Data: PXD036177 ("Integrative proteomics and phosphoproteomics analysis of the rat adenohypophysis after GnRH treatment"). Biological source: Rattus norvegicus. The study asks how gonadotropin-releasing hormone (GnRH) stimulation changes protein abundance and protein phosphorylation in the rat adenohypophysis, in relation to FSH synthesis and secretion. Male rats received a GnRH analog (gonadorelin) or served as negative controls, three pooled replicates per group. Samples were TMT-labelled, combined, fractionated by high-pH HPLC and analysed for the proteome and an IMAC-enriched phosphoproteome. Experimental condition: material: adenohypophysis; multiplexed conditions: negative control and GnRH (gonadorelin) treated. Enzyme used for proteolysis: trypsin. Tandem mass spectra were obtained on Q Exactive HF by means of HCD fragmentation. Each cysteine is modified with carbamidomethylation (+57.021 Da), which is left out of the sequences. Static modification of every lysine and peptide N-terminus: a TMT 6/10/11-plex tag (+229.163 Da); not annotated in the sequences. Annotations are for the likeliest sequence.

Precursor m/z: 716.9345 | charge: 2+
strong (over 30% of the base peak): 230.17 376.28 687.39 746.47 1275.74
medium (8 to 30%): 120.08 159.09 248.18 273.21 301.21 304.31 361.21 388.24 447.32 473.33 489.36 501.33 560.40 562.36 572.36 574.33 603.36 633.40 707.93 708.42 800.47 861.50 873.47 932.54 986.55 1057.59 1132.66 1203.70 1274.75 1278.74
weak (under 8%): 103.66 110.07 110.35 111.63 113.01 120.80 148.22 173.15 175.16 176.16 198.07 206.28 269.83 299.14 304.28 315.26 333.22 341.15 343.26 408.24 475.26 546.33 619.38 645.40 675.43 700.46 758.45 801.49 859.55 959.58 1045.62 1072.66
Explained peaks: 376.28 (y1); 447.32 (y2); 633.40 (y3); 746.47 (y4); 861.50 (y5); 932.54 (y6); 1045.62 (y7); 1132.66 (y8); 301.21 (b1); 388.24 (b2); 501.33 (b3); 572.36 (b4); 687.39 (b5); 800.47 (b6); 986.55 (b7); 1057.59 (b8); 273.21 (a1); 473.33 (a3); 707.93 (parent-H2O^2); 708.42 (parent-NH3^2); 159.09 (imm. W); 230.17 (tag ion)
Sequences that fit:
  ASLADIWAK [0.99]
Chemical formula: C61[13C]8H111N13[15N]2O17
Theoretical neutral mass: 1431.8491 Da
Intensity explained: 59%
Organism: Rattus norvegicus
Order taken from the database: none